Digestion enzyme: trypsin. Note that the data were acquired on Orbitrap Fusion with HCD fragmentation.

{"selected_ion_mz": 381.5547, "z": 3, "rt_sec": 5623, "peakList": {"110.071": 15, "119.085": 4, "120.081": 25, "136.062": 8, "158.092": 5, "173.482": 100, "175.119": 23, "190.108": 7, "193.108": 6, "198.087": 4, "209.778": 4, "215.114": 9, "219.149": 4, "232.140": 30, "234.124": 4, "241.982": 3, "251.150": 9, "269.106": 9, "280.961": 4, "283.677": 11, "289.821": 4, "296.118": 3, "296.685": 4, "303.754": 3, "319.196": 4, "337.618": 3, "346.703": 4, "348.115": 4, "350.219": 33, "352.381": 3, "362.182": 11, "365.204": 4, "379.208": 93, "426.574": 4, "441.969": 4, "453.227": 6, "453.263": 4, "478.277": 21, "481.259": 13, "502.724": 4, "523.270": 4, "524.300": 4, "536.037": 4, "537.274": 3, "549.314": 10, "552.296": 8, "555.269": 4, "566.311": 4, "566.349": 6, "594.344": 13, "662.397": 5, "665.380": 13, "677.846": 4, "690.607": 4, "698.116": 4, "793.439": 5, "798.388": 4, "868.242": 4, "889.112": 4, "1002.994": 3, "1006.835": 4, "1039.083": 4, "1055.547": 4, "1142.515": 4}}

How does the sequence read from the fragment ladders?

For precursor m/z 381.5547 and charge 3+: neutral mass 1141.642 Da.

y ions: C-terminus first, starting mass water plus a proton (19.018):
y1 175.119: +156.101 = R
y2 232.140: +57.021 = G
y3 379.208: +147.068 = F
y4 478.277: +99.069 = V
y5 549.314: +71.037 = A
y6 662.397: +113.083 = L/I
y7 793.439: +131.042 = M
Whole peptide (MH+) minus the last y ion: 349.21 = unidentified residues

Take a proton (1.007) as the start and read the b series from the N-terminus:
b? 350.219: +349.212 = unidentified residues
b? 481.259: +131.040 = M
b? 594.344: +113.085 = L/I
b? 665.380: +71.036 = A

Together the steps give <gap 349.212>MLAVFGR, with each open stretch written as its mass. Any L could be I.

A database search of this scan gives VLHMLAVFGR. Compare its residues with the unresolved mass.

The gap of 349.212 is VLH, calculated 349.211.
The peptide's calculated mass is 1141.643 Da.

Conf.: very strong
Peaks accounted for:
175.119	y1
232.140	y2
379.208	y3
190.108	y3^2
478.277	y4
549.314	y5
662.397	y6
793.439	y7
350.219	b3
481.259	b4
594.344	b5
665.380	b6
158.092	y1-NH3
215.114	y2-NH3
362.182	y3-NH3
453.263	a4
566.349	a5
251.150	int. LH
269.106	int. HM
453.227	int. HMLA
110.071	immonium H
120.081	immonium F